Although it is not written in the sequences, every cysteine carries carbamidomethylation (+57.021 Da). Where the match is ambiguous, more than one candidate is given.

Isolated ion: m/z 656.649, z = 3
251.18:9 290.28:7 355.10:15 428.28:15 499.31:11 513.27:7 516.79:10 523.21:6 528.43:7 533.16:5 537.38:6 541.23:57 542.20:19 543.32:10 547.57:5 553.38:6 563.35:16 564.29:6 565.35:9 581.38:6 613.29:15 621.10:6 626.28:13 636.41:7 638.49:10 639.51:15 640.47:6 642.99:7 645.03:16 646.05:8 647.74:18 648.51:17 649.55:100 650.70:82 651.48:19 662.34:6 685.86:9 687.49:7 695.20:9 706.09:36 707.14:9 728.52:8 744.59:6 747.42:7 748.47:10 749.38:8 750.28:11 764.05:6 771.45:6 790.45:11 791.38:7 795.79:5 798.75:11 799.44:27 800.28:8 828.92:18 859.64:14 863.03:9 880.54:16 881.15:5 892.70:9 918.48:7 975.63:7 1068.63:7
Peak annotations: y12 2+ = 649.55, b5-NH3 = 541.23, y13 2+ = 706.09, b5-NH3 isotope = 542.20, b13-H2O 2+ = 645.03, y4 = 563.35, b4-NH3 = 355.10, y6 = 790.45, y14 2+ = 798.75, b10-H2O 2+ = 516.79, b7 = 728.52, y9 2+ = 528.43, y6 isotope = 791.38, y8 = 918.48, y11 2+ = 621.10, y5 = 662.34, y4 isotope = 564.29
Best hit: QGGEWIGNAHGAQVAMWR
Estimated confidence: 99%
Modifications: none
Monoisotopic mass: 1966.9220 Da
Share of listed intensity explained: 39%
Bonds covered: 9 of 17
Stretches of unproven order: Q1-E4, N8-A9, G11-A12, A15-R18

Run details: The sample under study is from Cutibacterium granulosum DSM 20700. Digestion enzyme: trypsin. Instrument = Orbitrap Fusion Lumos; fragmentation = CID. Fragment m/z values are accurate only to about 0.5.